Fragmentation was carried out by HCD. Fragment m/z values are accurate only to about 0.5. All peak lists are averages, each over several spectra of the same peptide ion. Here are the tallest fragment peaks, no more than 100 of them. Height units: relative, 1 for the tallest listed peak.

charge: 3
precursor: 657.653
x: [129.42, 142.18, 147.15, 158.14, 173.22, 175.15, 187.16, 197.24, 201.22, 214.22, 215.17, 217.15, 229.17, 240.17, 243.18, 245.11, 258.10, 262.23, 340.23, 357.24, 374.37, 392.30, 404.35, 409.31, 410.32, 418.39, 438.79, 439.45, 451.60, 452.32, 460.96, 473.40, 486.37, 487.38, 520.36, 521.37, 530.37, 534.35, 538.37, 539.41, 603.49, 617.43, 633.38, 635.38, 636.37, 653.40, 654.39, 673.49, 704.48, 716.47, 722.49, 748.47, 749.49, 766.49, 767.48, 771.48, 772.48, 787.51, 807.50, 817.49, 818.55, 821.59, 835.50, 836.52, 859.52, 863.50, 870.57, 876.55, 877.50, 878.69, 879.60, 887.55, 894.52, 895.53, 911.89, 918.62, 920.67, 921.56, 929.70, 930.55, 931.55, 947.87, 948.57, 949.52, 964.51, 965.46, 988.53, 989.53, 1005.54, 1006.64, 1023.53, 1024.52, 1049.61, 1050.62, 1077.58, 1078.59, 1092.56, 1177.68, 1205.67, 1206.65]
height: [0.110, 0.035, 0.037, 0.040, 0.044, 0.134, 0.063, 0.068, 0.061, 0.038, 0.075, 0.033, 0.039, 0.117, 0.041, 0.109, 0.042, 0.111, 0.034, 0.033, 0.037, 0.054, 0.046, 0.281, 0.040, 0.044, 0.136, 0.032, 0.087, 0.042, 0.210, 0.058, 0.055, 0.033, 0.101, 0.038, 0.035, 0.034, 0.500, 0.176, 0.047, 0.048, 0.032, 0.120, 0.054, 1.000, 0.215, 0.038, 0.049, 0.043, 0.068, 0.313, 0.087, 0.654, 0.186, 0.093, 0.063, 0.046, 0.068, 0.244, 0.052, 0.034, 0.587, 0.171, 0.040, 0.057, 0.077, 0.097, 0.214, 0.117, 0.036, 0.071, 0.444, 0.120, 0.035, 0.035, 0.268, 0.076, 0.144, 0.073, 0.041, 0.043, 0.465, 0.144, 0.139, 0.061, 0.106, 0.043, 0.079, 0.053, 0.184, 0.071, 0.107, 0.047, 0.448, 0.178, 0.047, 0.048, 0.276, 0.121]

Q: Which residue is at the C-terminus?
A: Arginine, R.

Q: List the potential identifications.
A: ITDRFDSLEQLDEFSR
Match probability: 0.99
Not ruled out: n/a

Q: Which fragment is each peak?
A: y1-NH3 158.14; y1 175.15; b2-H2O 197.24; b2 215.17; y2-NH3 245.11; y2 262.23; y3-NH3 392.30; y3 409.31; y3 iso1 410.32; b4 486.37; y4-H2O 520.36; y4 538.37; b5 633.38; y5-H2O 635.38; y5 653.40; y5 iso1 654.39; b6 748.47; b6 iso1 749.49; y6 766.49; y6 iso1 767.48; b7-H2O 817.49; y13^2+ 821.59; b7 835.50; b7 iso1 836.52; y7-H2O 876.55; y7-NH3 877.50; y7-NH3 iso1 878.69; y7 894.52; y7 iso1 895.53; y15-H2O^2+ 920.67; y15^2+ 929.70; b8 948.57; b8 iso1 949.52; y8-H2O 1005.54; y8-H2O iso1 1006.64; y8 1023.53; y8 iso1 1024.52; b9 1077.58; b9 iso1 1078.59; b10 1205.67; b10 iso1 1206.65

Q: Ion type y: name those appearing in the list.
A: y1, y2, y3, y4, y5, y6, y7, y8, y13 and y15.

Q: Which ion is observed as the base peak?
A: m/z 653.40 represents y5, namely the last 5 residues (DEFSR), charge 1+.